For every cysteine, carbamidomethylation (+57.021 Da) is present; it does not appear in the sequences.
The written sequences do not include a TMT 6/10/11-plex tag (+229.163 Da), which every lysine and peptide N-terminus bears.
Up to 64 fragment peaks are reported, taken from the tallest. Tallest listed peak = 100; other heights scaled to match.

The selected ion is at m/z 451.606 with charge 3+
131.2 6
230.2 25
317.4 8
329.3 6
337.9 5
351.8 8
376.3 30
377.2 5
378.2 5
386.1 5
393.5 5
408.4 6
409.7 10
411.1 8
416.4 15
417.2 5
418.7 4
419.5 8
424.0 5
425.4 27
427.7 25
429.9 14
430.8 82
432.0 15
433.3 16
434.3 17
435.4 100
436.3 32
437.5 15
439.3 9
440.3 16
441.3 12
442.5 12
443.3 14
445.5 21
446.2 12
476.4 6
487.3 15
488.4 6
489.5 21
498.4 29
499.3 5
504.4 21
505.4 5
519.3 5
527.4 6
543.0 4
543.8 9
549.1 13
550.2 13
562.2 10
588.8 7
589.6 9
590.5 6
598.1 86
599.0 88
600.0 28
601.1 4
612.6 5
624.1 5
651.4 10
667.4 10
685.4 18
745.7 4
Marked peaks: 351.8 is b5++, 376.3 is y1, 377.2 is y1 M+1, 416.4 is b6-H2O++, 487.3 is b2 or y2-NH3, 489.5 is b7++, 504.4 is y2, 505.4 is y2 M+1, 527.4 is b3-NH3, 651.4 is y3
Suggested sequence: RTGASFQK
Estimated probability: 90%
Not ruled out: none found
Molecular formula: C54[13C]8H103N15[15N]2O16
Calculated mass: 1351.7978 Da
Matched intensity: 13%
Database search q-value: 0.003
Organism: Homo sapiens
Observed mass: 1351.796 Da
Residues the ladder does not order: R1-S5

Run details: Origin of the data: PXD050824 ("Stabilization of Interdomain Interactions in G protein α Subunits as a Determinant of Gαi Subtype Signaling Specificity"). The specimen is from Homo sapiens. Proteins were digested with trypsin. MS instrument: Orbitrap Fusion | fragmentation: CID. Fragment tolerance: 0.5 m/z.